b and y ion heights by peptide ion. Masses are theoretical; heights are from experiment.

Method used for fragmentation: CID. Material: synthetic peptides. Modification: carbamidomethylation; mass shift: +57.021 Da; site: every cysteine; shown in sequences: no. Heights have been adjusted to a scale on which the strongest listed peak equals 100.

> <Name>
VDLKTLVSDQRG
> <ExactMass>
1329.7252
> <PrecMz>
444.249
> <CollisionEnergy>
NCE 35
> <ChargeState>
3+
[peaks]
<mz>215.103</mz><i>17</i> (b2)
<mz>232.140</mz><i>1</i> (y2)
<mz>238.117</mz><i>3</i> (y4²⁺)
<mz>279.168</mz><i>2</i> (b5²⁺)
<mz>281.633</mz><i>47</i> (y5²⁺)
<mz>328.187</mz><i>4</i> (b3)
<mz>331.167</mz><i>14</i> (y6²⁺)
<mz>335.710</mz><i>4</i> (b6²⁺)
<mz>360.199</mz><i>25</i> (y3)
<mz>385.245</mz><i>45</i> (b7²⁺)
<mz>387.709</mz><i>1</i> (y7²⁺)
<mz>428.761</mz><i>15</i> (b8²⁺)
<mz>438.233</mz><i>8</i> (y8²⁺)
<mz>456.282</mz><i>2</i> (b4)
<mz>475.226</mz><i>20</i> (y4)
<mz>486.274</mz><i>6</i> (b9²⁺)
<mz>502.280</mz><i>10</i> (y9²⁺)
<mz>550.303</mz><i>16</i> (b10²⁺)
<mz>557.329</mz><i>1</i> (b5)
<mz>558.822</mz><i>76</i> (y10²⁺)
<mz>562.258</mz><i>100</i> (y5)
<mz>616.336</mz><i>66</i> (y11²⁺)
<mz>661.326</mz><i>5</i> (y6)
<mz>670.413</mz><i>35</i> (b6)
<mz>769.482</mz><i>23</i> (b7)
<mz>856.514</mz><i>1</i> (b8)
<mz>875.458</mz><i>1</i> (y8)

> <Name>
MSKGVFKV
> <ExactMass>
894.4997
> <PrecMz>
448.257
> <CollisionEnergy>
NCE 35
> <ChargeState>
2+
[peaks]
<mz>219.080</mz><i>14</i> (b2)
<mz>246.181</mz><i>20</i> (y2)
<mz>339.221</mz><i>49</i> (y6²⁺)
<mz>347.175</mz><i>10</i> (b3)
<mz>382.737</mz><i>34</i> (y7²⁺)
<mz>389.718</mz><i>100</i> (b7²⁺)
<mz>393.250</mz><i>25</i> (y3)
<mz>404.196</mz><i>5</i> (b4)
<mz>492.318</mz><i>5</i> (y4)
<mz>503.265</mz><i>30</i> (b5)
<mz>549.340</mz><i>73</i> (y5)
<mz>650.333</mz><i>73</i> (b6)
<mz>677.434</mz><i>37</i> (y6)
<mz>764.466</mz><i>48</i> (y7)
<mz>778.428</mz><i>25</i> (b7)

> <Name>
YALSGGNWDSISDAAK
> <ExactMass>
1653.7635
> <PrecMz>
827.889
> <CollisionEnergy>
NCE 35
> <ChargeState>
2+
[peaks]
<mz>235.108</mz><i>3</i> (b2)
<mz>289.187</mz><i>5</i> (y3)
<mz>348.192</mz><i>6</i> (b3)
<mz>404.214</mz><i>5</i> (y4)
<mz>435.224</mz><i>8</i> (b4)
<mz>491.246</mz><i>38</i> (y5)
<mz>492.245</mz><i>6</i> (b5)
<mz>549.267</mz><i>4</i> (b6)
<mz>604.330</mz><i>8</i> (y6)
<mz>610.781</mz><i>3</i> (y12²⁺)
<mz>654.297</mz><i>14</i> (y13²⁺)
<mz>663.310</mz><i>6</i> (b7)
<mz>691.362</mz><i>30</i> (y7)
<mz>710.839</mz><i>100</i> (y14²⁺)
<mz>746.357</mz><i>9</i> (y15²⁺)
<mz>806.389</mz><i>44</i> (y8)
<mz>849.389</mz><i>8</i> (b8)
<mz>964.416</mz><i>16</i> (b9)
<mz>992.468</mz><i>37</i> (y9)
<mz>1051.448</mz><i>3</i> (b10)
<mz>1106.511</mz><i>19</i> (y10)
<mz>1163.533</mz><i>36</i> (y11)
<mz>1164.532</mz><i>21</i> (b11)
<mz>1220.554</mz><i>71</i> (y12)
<mz>1251.564</mz><i>2</i> (b12)
<mz>1307.586</mz><i>75</i> (y13)
<mz>1366.591</mz><i>7</i> (b13)
<mz>1420.670</mz><i>9</i> (y14)
<mz>1437.628</mz><i>5</i> (b14)
<mz>1491.707</mz><i>4</i> (y15)
<mz>1508.665</mz><i>7</i> (b15)

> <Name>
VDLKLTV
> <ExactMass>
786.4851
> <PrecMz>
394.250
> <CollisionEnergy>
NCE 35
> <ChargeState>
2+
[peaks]
<mz>118.086</mz><i>4</i> (y1)
<mz>215.103</mz><i>49</i> (b2)
<mz>219.134</mz><i>4</i> (y2)
<mz>328.187</mz><i>5</i> (b3)
<mz>332.218</mz><i>2</i> (y3)
<mz>335.710</mz><i>5</i> (b6²⁺)
<mz>344.716</mz><i>3</i> (y6²⁺)
<mz>456.282</mz><i>3</i> (b4)
<mz>460.313</mz><i>16</i> (y4)
<mz>569.366</mz><i>4</i> (b5)
<mz>573.397</mz><i>100</i> (y5)
<mz>670.413</mz><i>26</i> (b6)
<mz>688.424</mz><i>32</i> (y6)

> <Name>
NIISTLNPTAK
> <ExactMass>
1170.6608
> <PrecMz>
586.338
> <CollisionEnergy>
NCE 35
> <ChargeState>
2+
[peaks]
<mz>228.134</mz><i>33</i> (b2)
<mz>341.218</mz><i>38</i> (b3)
<mz>416.250</mz><i>25</i> (y4)
<mz>428.250</mz><i>8</i> (b4)
<mz>472.774</mz><i>14</i> (y9²⁺)
<mz>529.298</mz><i>6</i> (b5)
<mz>530.293</mz><i>33</i> (y5)
<mz>642.382</mz><i>11</i> (b6)
<mz>643.377</mz><i>25</i> (y6)
<mz>744.425</mz><i>17</i> (y7)
<mz>756.425</mz><i>12</i> (b7)
<mz>831.457</mz><i>78</i> (y8)
<mz>944.541</mz><i>100</i> (y9)
<mz>954.525</mz><i>2</i> (b9)
<mz>1025.563</mz><i>3</i> (b10)

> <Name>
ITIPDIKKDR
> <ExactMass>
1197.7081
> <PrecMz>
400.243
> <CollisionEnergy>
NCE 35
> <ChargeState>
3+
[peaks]
<mz>175.119</mz><i>2</i> (y1)
<mz>215.139</mz><i>11</i> (b2)
<mz>328.223</mz><i>2</i> (b3)
<mz>330.214</mz><i>40</i> (y5²⁺)
<mz>387.727</mz><i>1</i> (y6²⁺)
<mz>391.245</mz><i>8</i> (b7²⁺)
<mz>418.241</mz><i>1</i> (y3)
<mz>436.253</mz><i>33</i> (y7²⁺)
<mz>492.795</mz><i>100</i> (y8²⁺)
<mz>512.805</mz><i>2</i> (b9²⁺)
<mz>540.303</mz><i>5</i> (b5)
<mz>543.319</mz><i>65</i> (y9²⁺)

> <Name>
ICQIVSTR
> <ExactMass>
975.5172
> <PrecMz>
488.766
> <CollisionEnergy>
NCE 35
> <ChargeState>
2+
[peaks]
<mz>175.119</mz><i>2</i> (y1)
<mz>274.122</mz><i>41</i> (b2)
<mz>276.167</mz><i>5</i> (y2)
<mz>363.199</mz><i>37</i> (y3)
<mz>402.181</mz><i>20</i> (b3)
<mz>432.224</mz><i>27</i> (y7²⁺)
<mz>462.267</mz><i>35</i> (y4)
<mz>515.265</mz><i>16</i> (b4)
<mz>575.351</mz><i>31</i> (y5)
<mz>614.333</mz><i>17</i> (b5)
<mz>701.365</mz><i>2</i> (b6)
<mz>703.410</mz><i>100</i> (y6)
<mz>863.440</mz><i>6</i> (y7)

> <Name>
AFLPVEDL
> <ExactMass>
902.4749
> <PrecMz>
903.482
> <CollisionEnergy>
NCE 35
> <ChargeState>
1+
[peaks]
<mz>376.171</mz><i>1</i> (y3)
<mz>528.318</mz><i>5</i> (b5)
<mz>572.293</mz><i>100</i> (y5)
<mz>657.361</mz><i>14</i> (b6)
<mz>685.377</mz><i>17</i> (y6)
<mz>772.388</mz><i>13</i> (b7)